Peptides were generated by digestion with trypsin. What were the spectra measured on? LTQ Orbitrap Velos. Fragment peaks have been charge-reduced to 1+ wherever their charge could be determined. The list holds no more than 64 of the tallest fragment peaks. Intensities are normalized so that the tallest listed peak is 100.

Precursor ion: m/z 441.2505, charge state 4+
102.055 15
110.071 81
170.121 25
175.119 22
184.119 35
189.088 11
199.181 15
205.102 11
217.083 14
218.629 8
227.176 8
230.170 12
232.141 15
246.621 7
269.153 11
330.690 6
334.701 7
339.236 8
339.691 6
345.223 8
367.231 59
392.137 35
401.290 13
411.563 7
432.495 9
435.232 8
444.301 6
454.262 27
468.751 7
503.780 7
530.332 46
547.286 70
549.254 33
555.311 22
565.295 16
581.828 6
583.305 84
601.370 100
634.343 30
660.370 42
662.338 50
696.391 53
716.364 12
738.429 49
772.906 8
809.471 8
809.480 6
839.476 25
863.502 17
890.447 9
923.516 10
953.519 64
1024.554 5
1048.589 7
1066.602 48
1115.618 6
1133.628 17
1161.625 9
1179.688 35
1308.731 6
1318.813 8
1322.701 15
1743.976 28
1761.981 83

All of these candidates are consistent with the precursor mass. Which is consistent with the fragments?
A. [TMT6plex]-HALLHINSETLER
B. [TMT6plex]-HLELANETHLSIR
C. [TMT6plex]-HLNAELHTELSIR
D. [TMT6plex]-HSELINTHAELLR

Which one? D, [TMT6plex]-HSELINTHAELLR. The b and y ions that match come to 3 for A, 4 for B, 4 for C and 19 for D.

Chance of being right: 99%
Peak annotations:
175.119: y1
401.290: y3
530.332: y4
601.370: y5
738.429: y6
839.476: y7
953.519: y8
1066.602: y9
1179.688: y10
1308.731: y11
367.231: b1
184.119: b1 2+
454.262: b2
583.305: b3
696.391: b4
809.471: b5
923.516: b6
1161.625: b8
411.563: b9 3+
468.751: y8-NH3 2+
1048.589: y9-H2O
581.828: y10-NH3 2+
218.629: b2-H2O 2+
565.295: b3-H2O
339.691: b4-H2O 2+
503.780: b7-H2O 2+
339.236: a1
555.311: a3
1133.628: a8
1761.981: precursor
189.088: internal-SE-CO
199.181: internal-LI-CO
217.083: internal-SE
227.176: internal-LI
102.055: immonium E
110.071: immonium H
230.170: cleaved tag